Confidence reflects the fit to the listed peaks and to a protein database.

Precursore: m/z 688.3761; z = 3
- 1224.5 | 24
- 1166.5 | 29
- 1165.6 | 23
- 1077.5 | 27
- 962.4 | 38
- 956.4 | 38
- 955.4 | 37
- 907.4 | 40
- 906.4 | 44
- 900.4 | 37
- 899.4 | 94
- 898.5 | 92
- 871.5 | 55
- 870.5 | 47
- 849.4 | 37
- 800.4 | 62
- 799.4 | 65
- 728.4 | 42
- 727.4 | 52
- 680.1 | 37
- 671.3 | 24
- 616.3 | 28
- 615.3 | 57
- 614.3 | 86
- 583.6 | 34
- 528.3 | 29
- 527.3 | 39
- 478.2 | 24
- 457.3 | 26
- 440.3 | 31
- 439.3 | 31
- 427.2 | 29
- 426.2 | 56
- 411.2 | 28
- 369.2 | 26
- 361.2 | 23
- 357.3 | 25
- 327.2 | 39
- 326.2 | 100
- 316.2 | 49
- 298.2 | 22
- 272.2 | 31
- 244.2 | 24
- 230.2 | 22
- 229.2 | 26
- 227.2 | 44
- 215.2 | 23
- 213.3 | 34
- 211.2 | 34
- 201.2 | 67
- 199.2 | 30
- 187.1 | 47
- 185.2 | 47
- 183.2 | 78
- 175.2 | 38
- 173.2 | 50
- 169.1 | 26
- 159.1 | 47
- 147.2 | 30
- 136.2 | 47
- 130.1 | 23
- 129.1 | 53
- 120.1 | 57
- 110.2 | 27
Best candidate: RIEELTGVPIDIISTGPD(-18.01)R, 0.85
Mods: dehydration on D18 | Chemical formula: C90H151N25O30 | Monoisotopic mass: 2062.1059 Da | Backbone bonds with an ion: 10 of 18 | Observed mass: 2062.106 Da
Peaks accounted for:
175.2 y1
272.2 y2
369.2 y3
185.2 y3^2
426.2 y4
527.3 y5
614.3 y6
727.4 y7
955.4 y9
478.2 y9^2
1165.6 y11
583.6 y11^2
799.4 b7
898.5 b8
129.1 a1

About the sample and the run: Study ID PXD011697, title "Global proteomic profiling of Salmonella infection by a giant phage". The sample analysed here came from Salmonella phage SPN3US. Sample details: material: cells; medium: M9CA medium with glucose. The protease used was trypsin. Measured on Orbitrap Fusion Lumos. Fragment m/z values are accurate only to about 0.5.